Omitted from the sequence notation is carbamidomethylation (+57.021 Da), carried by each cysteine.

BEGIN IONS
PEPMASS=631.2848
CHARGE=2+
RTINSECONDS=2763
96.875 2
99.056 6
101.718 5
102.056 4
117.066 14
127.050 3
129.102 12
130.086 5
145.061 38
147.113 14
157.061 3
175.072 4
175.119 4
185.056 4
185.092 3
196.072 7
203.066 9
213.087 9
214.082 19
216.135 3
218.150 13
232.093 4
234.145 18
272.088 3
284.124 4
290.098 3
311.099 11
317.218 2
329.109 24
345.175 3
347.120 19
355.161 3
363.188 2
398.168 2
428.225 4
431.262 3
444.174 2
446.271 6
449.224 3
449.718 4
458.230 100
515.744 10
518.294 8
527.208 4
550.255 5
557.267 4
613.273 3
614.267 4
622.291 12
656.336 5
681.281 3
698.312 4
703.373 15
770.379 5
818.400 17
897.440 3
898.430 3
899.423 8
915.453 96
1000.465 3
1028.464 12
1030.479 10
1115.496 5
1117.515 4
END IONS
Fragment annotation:
m/z 147.113: y1
m/z 218.150: y2
m/z 317.218: y3
m/z 431.262: y4
m/z 518.294: y5
m/z 703.373: y7
m/z 818.400: y8
m/z 915.453: y9
m/z 458.230: y9^2+
m/z 1030.479: y10
m/z 515.744: y10^2+
m/z 1117.515: y11
m/z 145.061: b2
m/z 232.093: b3
m/z 347.120: b4
m/z 444.174: b5
m/z 129.102: y1-18
m/z 130.086: y1-17
m/z 897.440: y9-18
m/z 898.430: y9-17
m/z 449.224: y9-18^2+
m/z 449.718: y9-17^2+
m/z 550.255: y11-18^2+
m/z 127.050: b2-18
m/z 214.082: b3-18
m/z 329.109: b4-18
m/z 117.066: a2
m/z 157.061: SS-18 internal
m/z 175.072: SS internal
m/z 185.056: SD-18 internal
m/z 185.092: DP-28 internal
m/z 203.066: SD internal
m/z 213.087: DP internal
m/z 272.088: SSD-18 internal
m/z 284.124: PDA internal
m/z 290.098: SSD internal
m/z 398.168: PDAN internal
Leading candidate: GSSDPDANSNVAK
Match probability: 99%
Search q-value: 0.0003
Order taken from the database: G1-S2, A7-N8

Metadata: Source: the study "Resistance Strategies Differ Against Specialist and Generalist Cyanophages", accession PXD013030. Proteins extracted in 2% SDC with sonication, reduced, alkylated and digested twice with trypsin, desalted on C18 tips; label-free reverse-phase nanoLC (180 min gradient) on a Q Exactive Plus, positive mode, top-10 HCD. Recorded for this sample: organism: Synechococcus; treatment: cyanophage infection. Peptides were produced with trypsin as the protease. Fragmentation used: HCD.